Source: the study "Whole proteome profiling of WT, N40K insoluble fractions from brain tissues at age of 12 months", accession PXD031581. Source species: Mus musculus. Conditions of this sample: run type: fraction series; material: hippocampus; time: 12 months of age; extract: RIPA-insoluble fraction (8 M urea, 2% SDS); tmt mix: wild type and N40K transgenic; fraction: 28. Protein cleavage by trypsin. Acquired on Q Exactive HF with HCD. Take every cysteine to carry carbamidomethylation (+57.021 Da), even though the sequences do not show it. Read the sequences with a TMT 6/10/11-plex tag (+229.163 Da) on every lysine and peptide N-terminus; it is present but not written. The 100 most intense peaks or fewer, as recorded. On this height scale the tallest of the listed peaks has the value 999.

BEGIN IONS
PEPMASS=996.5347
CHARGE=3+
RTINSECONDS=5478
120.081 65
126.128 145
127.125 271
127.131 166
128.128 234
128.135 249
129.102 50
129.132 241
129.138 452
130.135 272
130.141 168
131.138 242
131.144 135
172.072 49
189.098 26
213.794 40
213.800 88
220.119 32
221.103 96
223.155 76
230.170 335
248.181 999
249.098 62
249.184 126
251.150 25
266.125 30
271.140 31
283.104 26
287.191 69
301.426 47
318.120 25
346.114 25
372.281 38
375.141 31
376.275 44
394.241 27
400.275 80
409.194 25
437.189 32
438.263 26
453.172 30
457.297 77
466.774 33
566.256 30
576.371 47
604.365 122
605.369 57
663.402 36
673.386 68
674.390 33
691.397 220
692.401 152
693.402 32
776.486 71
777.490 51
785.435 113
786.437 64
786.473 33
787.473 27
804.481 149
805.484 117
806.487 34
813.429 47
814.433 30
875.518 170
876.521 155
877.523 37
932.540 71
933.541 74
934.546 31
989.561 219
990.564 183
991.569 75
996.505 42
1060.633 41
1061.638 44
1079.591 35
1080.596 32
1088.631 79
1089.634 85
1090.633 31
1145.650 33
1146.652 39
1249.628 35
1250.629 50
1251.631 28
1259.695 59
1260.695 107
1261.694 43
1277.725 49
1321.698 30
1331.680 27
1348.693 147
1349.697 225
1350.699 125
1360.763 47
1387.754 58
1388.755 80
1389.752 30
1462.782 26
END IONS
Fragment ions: y1+ = 376.275, b1+ = 287.191, b2+ = 400.275, b3+ = 457.297, b4+ = 604.365, b5+ = 691.397, b6+ = 804.481, b7+ = 875.518, b8+ = 932.540, b9+ = 989.561, b5-H2O+ = 673.386, b6-H2O+ = 786.473, a2+ = 372.281, a4+ = 576.371, a5+ = 663.402, a6+ = 776.486, Imm-F = 120.081, whole tag = 230.170, reporter = 126.128, reporter = 127.125, reporter = 127.131, reporter = 128.128, reporter = 128.135, reporter = 129.132, reporter = 129.138, reporter = 130.135, reporter = 130.141, reporter = 131.138, reporter = 131.144, b4+ isotope = 605.369, b5-H2O+ isotope = 674.390, b5+ isotope = 692.401, b5+ 2nd isotope = 693.402, a6+ isotope = 777.490, b6-H2O+ isotope = 787.473, b6+ isotope = 805.484, b6+ 2nd isotope = 806.487, b7+ isotope = 876.521, b7+ 2nd isotope = 877.523, b8+ isotope = 933.541, b8+ 2nd isotope = 934.546, b9+ isotope = 990.564, b9+ 2nd isotope = 991.569
Best candidate: GLGFSIAGGTDNPHIGDDPSIFITK
Match confidence: confident, 99%
PTMs: only the fixed ones
Elemental formula: C129[13C]8H213N31[15N]2O41
Calculated mass: 2986.5806 Da
Precursor mass error: +0.6 ppm
Share of listed intensity explained: 58%
Cleavages seen: 10 of 24
Measured neutral mass: 2986.582 Da
Residues whose order the peaks leave open: T10-T24